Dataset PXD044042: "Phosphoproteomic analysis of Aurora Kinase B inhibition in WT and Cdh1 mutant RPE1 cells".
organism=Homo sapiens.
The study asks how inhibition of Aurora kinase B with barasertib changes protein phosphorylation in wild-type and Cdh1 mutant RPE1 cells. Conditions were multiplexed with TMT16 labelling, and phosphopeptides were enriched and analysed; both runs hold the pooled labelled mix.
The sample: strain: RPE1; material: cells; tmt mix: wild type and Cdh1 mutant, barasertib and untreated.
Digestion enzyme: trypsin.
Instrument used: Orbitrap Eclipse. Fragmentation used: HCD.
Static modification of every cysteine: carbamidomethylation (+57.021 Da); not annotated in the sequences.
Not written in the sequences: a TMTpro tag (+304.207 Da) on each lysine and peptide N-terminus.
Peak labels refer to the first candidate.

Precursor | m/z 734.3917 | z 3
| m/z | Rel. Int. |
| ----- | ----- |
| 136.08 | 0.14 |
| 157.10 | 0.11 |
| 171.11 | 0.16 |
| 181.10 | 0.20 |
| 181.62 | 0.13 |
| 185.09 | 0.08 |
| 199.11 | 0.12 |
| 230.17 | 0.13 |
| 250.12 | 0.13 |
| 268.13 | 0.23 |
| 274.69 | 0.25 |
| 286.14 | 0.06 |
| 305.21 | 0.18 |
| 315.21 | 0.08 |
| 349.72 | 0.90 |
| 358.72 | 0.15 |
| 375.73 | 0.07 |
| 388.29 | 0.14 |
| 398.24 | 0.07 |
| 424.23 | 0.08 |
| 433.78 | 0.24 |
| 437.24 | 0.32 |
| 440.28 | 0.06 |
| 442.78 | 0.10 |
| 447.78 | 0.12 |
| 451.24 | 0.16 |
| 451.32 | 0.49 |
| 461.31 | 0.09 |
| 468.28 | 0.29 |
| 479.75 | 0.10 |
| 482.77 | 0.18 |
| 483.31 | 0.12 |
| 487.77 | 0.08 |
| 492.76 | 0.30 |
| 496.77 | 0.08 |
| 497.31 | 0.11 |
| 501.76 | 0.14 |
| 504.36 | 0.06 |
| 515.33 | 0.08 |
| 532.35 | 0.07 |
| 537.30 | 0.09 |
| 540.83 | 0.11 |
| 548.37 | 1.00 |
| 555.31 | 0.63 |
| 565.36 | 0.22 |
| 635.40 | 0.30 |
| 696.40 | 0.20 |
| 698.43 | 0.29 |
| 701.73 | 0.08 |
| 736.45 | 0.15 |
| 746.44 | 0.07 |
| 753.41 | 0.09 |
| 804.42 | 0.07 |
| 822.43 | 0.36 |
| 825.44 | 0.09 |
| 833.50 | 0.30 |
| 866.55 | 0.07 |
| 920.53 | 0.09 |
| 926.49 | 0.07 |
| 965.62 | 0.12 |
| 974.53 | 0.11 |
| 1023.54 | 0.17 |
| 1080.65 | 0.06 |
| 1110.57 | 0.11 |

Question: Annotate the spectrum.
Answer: {"y1 +K": 451.32, "y2 +N": 565.36, "y3 +M": 696.40, "y4 +E": 825.44, "y5 +T": 926.49, "y6 +P": 1023.54, "y7 +S": 1110.57, "b1 +R": 461.31, "b2 +A": 532.35, "b3^2+ +P": 315.21, "b6^2+ +S[+79.9663]PV": 496.77, "b2-NH3": 515.33, "b4-H3PO4": 698.43, "b4-H3PO4^2+": 349.72, "b5-H3PO4^2+": 398.24, "b6-H3PO4^2+": 447.78, "b7-H3PO4^2+": 497.31, "b7-H2O^2+": 537.30, "b8-H3PO4": 1080.65, "b8-H3PO4^2+": 540.83, "a2": 504.36, "p-H3PO4^3+": 701.73, "int(SPT-H2O)": 268.13, "int(SPT)": 286.14, "intact tag": 305.21}

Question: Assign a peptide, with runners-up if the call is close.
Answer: RAPS[+79.9663]PVVSPTEMNK
P(correct): 0.99

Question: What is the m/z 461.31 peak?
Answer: The signal at m/z 461.31 is annotated b1: the first residue (R), charge 1+.

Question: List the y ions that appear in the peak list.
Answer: y1, y2, y3, y4, y5, y6 and y7.

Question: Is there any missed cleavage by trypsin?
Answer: 1, located after R1.

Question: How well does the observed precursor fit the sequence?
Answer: The theoretical value, m/z 734.3930, yields a relative error of -1.8 ppm.